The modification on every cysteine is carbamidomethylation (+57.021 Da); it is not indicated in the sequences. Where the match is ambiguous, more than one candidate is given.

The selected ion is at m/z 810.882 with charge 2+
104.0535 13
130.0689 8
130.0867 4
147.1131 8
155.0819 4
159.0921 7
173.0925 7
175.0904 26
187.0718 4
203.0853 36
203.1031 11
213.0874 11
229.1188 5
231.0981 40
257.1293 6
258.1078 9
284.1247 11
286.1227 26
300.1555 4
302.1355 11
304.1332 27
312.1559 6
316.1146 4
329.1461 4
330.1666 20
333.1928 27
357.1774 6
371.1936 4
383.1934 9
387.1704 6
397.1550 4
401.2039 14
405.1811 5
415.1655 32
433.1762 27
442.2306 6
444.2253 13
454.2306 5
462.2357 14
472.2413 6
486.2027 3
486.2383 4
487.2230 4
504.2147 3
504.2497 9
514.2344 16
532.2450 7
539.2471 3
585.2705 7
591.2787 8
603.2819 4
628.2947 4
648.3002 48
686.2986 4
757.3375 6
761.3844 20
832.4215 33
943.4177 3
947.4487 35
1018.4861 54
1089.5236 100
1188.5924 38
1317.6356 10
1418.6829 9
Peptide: MATEVAADALGEEWK
Confidence: 99%
Competing matches: none found
Modifications: none; Molecular formula: C70H109N17O25S; Share of listed intensity explained: 91%; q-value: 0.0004; Source protein: Small ribosomal subunit protein eS6 (Rps6, P62754); Measured neutral mass: 1619.749 Da
Ions assigned:
* 104.0535 = imm. M
* 130.0867 = y1-NH3
* 147.1131 = y1
* 155.0819 = internal AT-H2O
* 159.0921 = imm. W
* 173.0925 = internal AT
* 175.0904 = a2
* 187.0718 = internal AD
* 203.0853 = b2
* 203.1031 = internal TE-CO
* 213.0874 = internal TE-H2O
* 229.1188 = internal EV
* 231.0981 = internal TE
* 258.1078 = internal AAD
* 284.1247 = internal ATE-H2O
* 286.1227 = b3-H2O
* 300.1555 = internal EVA
* 302.1355 = internal ATE
* 304.1332 = b3
* 312.1559 = internal TEV-H2O
* 316.1146 = internal GEE
* 329.1461 = internal AADA
* 330.1666 = internal TEV
* 333.1928 = y2
* 357.1774 = internal VAAD
* 371.1936 = internal EVAA
* 401.2039 = internal ATEV
* 405.1811 = a4
* 415.1655 = b4-H2O
* 433.1762 = b4
* 444.2253 = y3-H2O
* 462.2357 = y3
* 504.2497 = a5
* 514.2344 = b5-H2O
* 532.2450 = b5
* 585.2705 = b6-H2O
* 591.2787 = y4
* 603.2819 = b6
* 648.3002 = y5
* 761.3844 = y6
* 832.4215 = y7
* 947.4487 = y8
* 1018.4861 = y9
* 1089.5236 = y10
* 1188.5924 = y11
* 1317.6356 = y12
* 1418.6829 = y13

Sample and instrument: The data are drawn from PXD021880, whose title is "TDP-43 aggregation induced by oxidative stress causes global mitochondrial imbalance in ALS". Taxonomy: Mus musculus. The proteins underwent trypsin digestion. Spectra were acquired on Q Exactive HF. Processing: isotope clusters collapsed and converted to charge 1; other peaks left as measured.